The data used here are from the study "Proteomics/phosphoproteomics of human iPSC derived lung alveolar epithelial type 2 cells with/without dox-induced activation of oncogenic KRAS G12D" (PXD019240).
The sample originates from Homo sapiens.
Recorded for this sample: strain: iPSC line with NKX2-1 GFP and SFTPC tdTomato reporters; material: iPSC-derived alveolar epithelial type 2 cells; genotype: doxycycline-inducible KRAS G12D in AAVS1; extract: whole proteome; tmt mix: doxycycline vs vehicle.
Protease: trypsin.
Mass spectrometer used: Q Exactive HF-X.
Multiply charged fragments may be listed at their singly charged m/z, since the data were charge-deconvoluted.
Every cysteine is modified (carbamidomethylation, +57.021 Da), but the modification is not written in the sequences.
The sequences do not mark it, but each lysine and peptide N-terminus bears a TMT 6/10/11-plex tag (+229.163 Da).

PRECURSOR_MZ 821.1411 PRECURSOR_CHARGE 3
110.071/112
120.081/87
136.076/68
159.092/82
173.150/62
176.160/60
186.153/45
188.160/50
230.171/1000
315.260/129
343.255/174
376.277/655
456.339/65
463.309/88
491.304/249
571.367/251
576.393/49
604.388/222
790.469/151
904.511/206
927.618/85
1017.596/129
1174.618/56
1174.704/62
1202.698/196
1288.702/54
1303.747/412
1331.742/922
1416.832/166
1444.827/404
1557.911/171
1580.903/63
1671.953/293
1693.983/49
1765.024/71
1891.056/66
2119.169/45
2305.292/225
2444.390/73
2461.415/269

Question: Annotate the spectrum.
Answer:
- y(1), 376.277
- y(2), 491.304
- y(3), 604.388
- y(4), 790.469
- y(5), 904.511
- y(6), 1017.596
- y(11), 1891.056
- y(13), 2119.169
- b(1), 343.255
- b(2), 456.339
- b(3), 571.367
- b(6), 1202.698
- b(7), 1331.742
- b(8), 1444.827
- b(9), 1557.911
- b(10), 1671.953
- a(1), 315.260
- a(6), 1174.704
- a(7), 1303.747
- a(8), 1416.832
- precursor, 2461.415
- Imm-W, 159.092
- cleaved tag, 230.171

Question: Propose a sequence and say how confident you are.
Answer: ILDKCNEIINWLDK (99%)